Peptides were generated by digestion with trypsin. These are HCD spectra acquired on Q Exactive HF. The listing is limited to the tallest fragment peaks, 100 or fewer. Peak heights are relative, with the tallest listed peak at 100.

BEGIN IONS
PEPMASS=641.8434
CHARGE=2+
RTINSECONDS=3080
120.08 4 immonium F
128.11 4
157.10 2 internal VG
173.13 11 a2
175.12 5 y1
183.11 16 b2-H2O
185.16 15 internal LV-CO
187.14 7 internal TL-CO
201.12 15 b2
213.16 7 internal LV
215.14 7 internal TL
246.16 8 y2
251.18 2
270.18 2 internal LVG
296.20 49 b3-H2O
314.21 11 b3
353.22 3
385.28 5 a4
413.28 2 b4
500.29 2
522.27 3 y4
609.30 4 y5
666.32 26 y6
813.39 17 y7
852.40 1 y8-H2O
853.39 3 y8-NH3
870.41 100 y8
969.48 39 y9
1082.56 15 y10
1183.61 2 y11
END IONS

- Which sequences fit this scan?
  VTLVGFGSFEAR [99%]

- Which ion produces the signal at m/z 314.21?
  m/z 314.21 is b3: the first 3 residues (VTL), charge 1+.

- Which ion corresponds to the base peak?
  The peak at m/z 870.41 is y8: the last 8 residues (GFGSFEAR), charge 1+.

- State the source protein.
  DNA-binding protein HU (hup, P73418), residues 48 to 59.